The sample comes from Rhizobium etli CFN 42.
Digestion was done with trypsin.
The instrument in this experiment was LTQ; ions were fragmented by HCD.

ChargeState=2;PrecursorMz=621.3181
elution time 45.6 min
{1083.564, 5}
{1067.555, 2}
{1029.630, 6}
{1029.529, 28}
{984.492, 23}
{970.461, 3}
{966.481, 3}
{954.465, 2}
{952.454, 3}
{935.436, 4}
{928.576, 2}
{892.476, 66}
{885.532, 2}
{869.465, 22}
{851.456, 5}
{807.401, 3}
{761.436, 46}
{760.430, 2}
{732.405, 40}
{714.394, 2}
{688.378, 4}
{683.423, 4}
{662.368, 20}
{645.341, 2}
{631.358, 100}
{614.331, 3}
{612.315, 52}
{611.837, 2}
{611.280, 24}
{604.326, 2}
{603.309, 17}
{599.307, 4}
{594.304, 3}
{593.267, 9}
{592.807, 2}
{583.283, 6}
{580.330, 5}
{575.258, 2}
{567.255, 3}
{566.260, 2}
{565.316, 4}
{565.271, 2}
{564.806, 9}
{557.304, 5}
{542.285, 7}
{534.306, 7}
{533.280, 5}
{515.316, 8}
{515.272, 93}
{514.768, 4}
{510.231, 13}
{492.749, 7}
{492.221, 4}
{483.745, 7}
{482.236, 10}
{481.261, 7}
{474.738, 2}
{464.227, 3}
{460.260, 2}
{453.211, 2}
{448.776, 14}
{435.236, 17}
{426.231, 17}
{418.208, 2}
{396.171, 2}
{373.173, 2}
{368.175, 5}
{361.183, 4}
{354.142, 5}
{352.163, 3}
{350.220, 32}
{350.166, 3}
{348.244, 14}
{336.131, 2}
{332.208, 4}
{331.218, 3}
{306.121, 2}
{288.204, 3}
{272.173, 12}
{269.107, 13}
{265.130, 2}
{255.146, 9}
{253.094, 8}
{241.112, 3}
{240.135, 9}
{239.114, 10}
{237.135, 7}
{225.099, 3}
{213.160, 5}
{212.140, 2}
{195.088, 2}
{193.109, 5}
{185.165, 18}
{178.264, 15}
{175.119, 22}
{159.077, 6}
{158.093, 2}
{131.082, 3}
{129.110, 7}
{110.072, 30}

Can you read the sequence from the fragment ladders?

The precursor's neutral mass is 1240.622 Da, given m/z 621.3181 and charge 2+.

The y series goes from the C-terminus, and its starting value is water plus a proton (19.018):
y1 175.119: +156.101 = R
y2 272.173: +97.054 = P
y3 435.236: +163.063 = Y
y4 534.306: +99.070 = V
y5 631.358: +97.052 = P
y6 732.405: +101.047 = T
y7 869.465: +137.060 = H
y8 984.492: +115.027 = D
y9 1083.564: +99.072 = V
MH+ - last y ion: 158.06 = tentatively A + S, or G + T, order unknown

Take a proton (1.007) as the start and read the b series from the N-terminus:
b2 159.077: +158.070 = tentatively A + S, or G + T, order unknown
b4 373.173: +214.096 = tentatively D + V, order unknown
b5 510.231: +137.058 = H
b6 611.280: +101.049 = T
b8 807.401: +196.121 = tentatively P + V, order unknown
b9 970.461: +163.060 = Y
MH+ - H2O - last b ion: 253.16 = tentatively P + R, order unknown

Result: [158.070 Da]VDHTPVYPR, incomplete where a mass is shown.

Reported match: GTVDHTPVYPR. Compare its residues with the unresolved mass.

158.070 Da is GT, whose residues add up to 158.069.
The whole peptide comes to 1240.620 Da, against 1240.622 measured.

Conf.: almost certain, 99%
Fragment assignments: 631.36: y5 | 612.32: p-H2O^2 | 732.41: y6 | 110.07: imm H | 611.28: b6 | 984.49: y8 | 175.12: y1 | 869.47: y7 | 426.23: y7-H2O^2 | 435.24: y3 | 510.23: b5 | 272.17: y2 | 482.24: a5 | 239.11: int. HT | 255.15: y2-NH3 | 240.14: b3-H2O | 593.27: b6-H2O | 253.09: int. DH | 534.31: y4 | 492.75: y8^2 | 483.75: y8-H2O^2 | 542.29: y9^2 | 159.08: b2 | 583.28: a6 | 533.28: y9-H2O^2 | 354.14: int. DHT | 1083.56: y9 | 851.46: y7-H2O | 492.22: b5-H2O | 970.46: b9 | 225.10: int. DH-CO | 952.45: b9-H2O | 131.08: a2 | 807.40: b8 | 352.16: int. VDH | 966.48: y8-H2O | 614.33: y5-NH3 | 453.21: int. TVDH | 373.17: b4 | 714.39: y6-H2O | 418.21: y3-NH3 | 592.81: y10^2 | 336.13: int. DHT-H2O | 158.09: y1-NH3